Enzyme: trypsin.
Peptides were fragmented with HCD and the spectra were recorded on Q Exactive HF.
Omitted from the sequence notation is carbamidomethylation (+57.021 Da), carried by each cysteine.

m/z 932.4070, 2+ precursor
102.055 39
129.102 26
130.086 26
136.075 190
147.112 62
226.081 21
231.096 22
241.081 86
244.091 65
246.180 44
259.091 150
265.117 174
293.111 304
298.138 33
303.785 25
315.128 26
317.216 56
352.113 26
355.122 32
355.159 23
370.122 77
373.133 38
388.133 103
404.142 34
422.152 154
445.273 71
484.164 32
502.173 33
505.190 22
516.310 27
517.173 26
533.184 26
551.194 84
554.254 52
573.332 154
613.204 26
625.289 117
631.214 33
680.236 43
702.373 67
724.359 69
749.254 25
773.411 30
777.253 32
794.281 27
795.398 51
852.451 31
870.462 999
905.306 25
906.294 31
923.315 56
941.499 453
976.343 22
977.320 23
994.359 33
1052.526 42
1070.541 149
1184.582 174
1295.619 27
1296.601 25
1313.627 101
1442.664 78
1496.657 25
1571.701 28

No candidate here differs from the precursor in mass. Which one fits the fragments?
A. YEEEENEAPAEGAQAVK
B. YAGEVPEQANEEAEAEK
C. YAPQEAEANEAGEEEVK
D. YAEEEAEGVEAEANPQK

Option A.

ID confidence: 0.90
Peak identities: 147.112 y1 +K | 246.180 y2 +V | 317.216 y3 +A | 445.273 y4 +Q | 516.310 y5 +A | 573.332 y6 +G | 702.373 y7 +E | 773.411 y8 +A | 870.462 y9 +P | 941.499 y10 +A | 1070.541 y11 +E | 1184.582 y12 +N | 1313.627 y13 +E | 1442.664 y14 +E | 1571.701 y15 +E | 293.111 b2 +YE | 422.152 b3 +E | 551.194 b4 +E | 680.236 b5 +E | 794.281 b6 +N | 923.315 b7 +E | 994.359 b8 +A | 129.102 y1-H2O | 130.086 y1-NH3 | 852.451 y9-H2O | 1052.526 y11-H2O | 1295.619 y13-H2O | 1296.601 y13-NH3 | 404.142 b3-H2O | 533.184 b4-H2O | 777.253 b6-NH3 | 905.306 b7-H2O | 906.294 b7-NH3 | 976.343 b8-H2O | 265.117 a2 | 226.081 internal EN-H2O | 231.096 internal EE-CO | 241.081 internal EE-H2O | 244.091 internal EN | 259.091 internal EE | 298.138 internal EAP | 315.128 internal NEA | 355.122 internal EEN-H2O | 355.159 internal PAEG | 370.122 internal EEE-H2O | 373.133 internal EEN | 388.133 internal EEE | 502.173 internal EEEN | 517.173 internal EEEE | 554.254 internal PAEGAQ | 102.055 imm. E | 136.075 imm. Y